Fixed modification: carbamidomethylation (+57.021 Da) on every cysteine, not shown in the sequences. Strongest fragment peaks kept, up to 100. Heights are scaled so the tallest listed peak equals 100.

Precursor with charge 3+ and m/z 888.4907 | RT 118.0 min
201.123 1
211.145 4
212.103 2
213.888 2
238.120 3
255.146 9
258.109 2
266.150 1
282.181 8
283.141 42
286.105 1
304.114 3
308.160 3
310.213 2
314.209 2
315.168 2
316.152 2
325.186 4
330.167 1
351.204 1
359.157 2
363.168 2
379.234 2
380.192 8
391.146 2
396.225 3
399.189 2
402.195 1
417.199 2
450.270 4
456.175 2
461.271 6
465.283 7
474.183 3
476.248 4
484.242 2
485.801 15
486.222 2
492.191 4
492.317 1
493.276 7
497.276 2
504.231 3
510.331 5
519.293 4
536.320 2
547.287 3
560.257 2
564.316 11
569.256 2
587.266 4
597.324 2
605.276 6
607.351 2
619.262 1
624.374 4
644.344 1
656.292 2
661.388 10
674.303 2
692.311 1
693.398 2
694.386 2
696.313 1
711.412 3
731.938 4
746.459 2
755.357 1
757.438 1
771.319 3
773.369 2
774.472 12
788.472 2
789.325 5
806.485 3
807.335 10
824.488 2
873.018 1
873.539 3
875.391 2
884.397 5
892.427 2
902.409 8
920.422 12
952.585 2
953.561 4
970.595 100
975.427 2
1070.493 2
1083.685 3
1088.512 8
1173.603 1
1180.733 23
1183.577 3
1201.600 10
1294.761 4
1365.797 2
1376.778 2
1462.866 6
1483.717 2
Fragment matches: 461.271 y4 | 661.388 y5 +K(+72.02) | 774.472 y6 +I | 873.539 y7 +V | 970.595 y8 +P | 485.801 y8 2+ | 1083.685 y9 +I | 1180.733 y10 +P | 1294.761 y11 +N | 1365.797 y12 +A | 1462.866 y13 +P | 731.938 y13 2+ | 788.472 y14 2+ +L | 492.191 b5 | 605.276 b6 +L | 692.311 b7 +S | 807.335 b8 +D | 920.422 b9 +I | 1088.512 b11 +PA | 1201.600 b12 +L | 1483.717 b15 +PAN | 757.438 y6-NH3 | 952.585 y8-H2O | 953.561 y8-NH3 | 258.109 b3-H2O | 359.157 b4-H2O | 474.183 b5-H2O | 587.266 b6-H2O | 674.303 b7-H2O | 789.325 b8-H2O | 902.409 b9-H2O | 1070.493 b11-H2O | 1183.577 b12-H2O | 892.427 a9 | 1173.603 a12 | 201.123 int(LS) | 211.145 int(IP) | 212.103 int(NP) | 282.181 int(IPA) | 283.141 int(PAN) | 286.105 int(STD-H2O) | 304.114 int(STD) | 310.213 int(IPV) | 314.209 int(IK(+72.02)) | 315.168 int(K(+72.02)N) | 316.152 int(DLS) | 325.186 int(NPI) | 330.167 int(TDL) | 379.234 int(PALP) | 380.192 int(PANP) | 391.146 int(SSTD) | 396.225 int(LPAN) | 402.195 int(K(+72.02)NS) | 417.199 int(STDL) | 450.270 int(PALPA) | 493.276 int(PANPI) | 510.331 int(PVIK(+72.02)) | 564.316 int(PALPAN) | 624.374 int(PVIK(+72.02)N)
Best candidate: TSSTDLSDIPALPANPIPVIK(+72.02)NSIK
ID confidence: 0.90
Chemical formula: C118H199N29O40 | Calculated mass: 2662.4429 Da | Bond coverage: 16 of 24 | Taxon: Homo sapiens | Measured neutral mass: 2662.450 Da | Residues the ladder does not order: T1-D5, P10-A11, N22-K25

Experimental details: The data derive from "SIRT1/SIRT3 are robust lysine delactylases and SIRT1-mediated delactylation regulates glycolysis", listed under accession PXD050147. Source species: Homo sapiens. Conditions of this sample: strain: HepG2; material: cells; health: hepatoblastoma; genotype: wild type; extract: lysine lactylation peptide enrichment (pan anti-Kla). Proteins were proteolysed with trypsin. The spectra come from Q Exactive HF, and fragmentation was by HCD.